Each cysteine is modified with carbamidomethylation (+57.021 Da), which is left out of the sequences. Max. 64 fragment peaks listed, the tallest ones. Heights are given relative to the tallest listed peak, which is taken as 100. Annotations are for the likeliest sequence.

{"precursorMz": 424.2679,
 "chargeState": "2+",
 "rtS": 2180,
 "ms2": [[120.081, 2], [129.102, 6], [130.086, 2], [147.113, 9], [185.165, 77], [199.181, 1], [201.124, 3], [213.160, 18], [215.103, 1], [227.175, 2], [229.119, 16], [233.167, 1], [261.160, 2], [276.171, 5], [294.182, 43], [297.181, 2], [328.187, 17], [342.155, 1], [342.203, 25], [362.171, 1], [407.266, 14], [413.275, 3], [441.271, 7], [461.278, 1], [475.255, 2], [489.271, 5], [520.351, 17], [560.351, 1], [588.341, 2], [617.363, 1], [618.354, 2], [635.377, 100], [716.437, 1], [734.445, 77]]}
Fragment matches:
120.081	immonium F
129.102	y1-H2O
130.086	y1-NH3
147.113	y1
185.165	a2
199.181	internal LL-CO
201.124	internal DL-CO
213.160	b2
215.103	internal VD
227.175	internal LL
229.119	internal DL
233.167	internal LF-CO
261.160	internal LF
276.171	y2-H2O
294.182	y2
328.187	b3
342.203	internal DLL
407.266	y3
413.275	a4
441.271	b4
489.271	internal DLLF
520.351	y4
617.363	y5-H2O
618.354	y5-NH3
635.377	y5
716.437	y6-H2O
734.445	y6
Possible peptides:
1. IVDLLFK | 0.99
Modified residues: none | Mass error: -0.3 ppm | Explained intensity: 98% | Bond coverage: 6 of 6 | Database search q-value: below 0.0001 | Measured neutral mass: 846.521 Da

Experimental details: Species: Ferrimicrobium acidiphilum DSM 19497. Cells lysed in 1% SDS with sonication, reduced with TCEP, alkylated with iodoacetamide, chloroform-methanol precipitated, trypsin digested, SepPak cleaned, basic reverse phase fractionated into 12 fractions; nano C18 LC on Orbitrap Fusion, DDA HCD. The sample: strain: DSM 19497; material: cells. Enzyme: trypsin. Note that the data were acquired on Orbitrap Fusion with HCD fragmentation.